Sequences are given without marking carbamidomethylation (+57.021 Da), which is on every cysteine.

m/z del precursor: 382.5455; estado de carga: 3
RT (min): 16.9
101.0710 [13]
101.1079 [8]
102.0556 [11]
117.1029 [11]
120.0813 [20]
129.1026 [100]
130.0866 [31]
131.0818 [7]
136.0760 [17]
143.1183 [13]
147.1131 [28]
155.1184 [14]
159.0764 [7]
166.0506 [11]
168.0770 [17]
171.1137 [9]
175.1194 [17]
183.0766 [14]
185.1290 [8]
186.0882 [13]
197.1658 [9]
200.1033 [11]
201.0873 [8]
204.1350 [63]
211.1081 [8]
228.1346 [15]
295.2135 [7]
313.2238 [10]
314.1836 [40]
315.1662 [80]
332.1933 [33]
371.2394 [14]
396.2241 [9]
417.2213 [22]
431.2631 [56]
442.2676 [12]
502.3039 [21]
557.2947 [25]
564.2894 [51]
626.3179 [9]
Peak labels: {"147.11": "y1", "204.14": "y2", "332.19": "y3", "431.26": "y4", "502.30": "y5", "313.22": "b3", "442.27": "b4", "557.29": "b5", "129.10": "y1-H2O", "130.09": "y1-NH3", "314.18": "y3-H2O", "315.17": "y3-NH3", "295.21": "b3-H2O", "626.32": "b6-H2O", "101.11": "a1", "131.08": "int. SA-CO", "143.12": "int. AV-CO", "159.08": "int. SA", "171.11": "int. AV", "183.08": "int. AE-H2O", "185.13": "int. LA", "186.09": "int. QG", "201.09": "int. AE", "228.13": "int. VQ", "101.07": "imm(Q)", "102.06": "imm(E)"}
Assignment: KLAEDSAVQGK
Confidence: confident, 99%
Mods: none
Elemental formula: C48H84N14O18
Precursor error: +5.1 ppm
Bonds covered: 8 of 10
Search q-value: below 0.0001
Source protein: Methyl-accepting chemotaxis protein (HMPREF9195_02195, A0AA87NPN1)
Location: 549-559
Residues whose order the peaks leave open: K1-A3

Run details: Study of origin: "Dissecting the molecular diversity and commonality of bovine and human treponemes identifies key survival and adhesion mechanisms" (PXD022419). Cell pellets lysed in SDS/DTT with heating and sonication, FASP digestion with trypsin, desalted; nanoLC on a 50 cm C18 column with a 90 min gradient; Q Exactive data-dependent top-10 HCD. Sample conditions: material: cell pellet. The proteins underwent trypsin digestion. Acquisition was done on Q Exactive.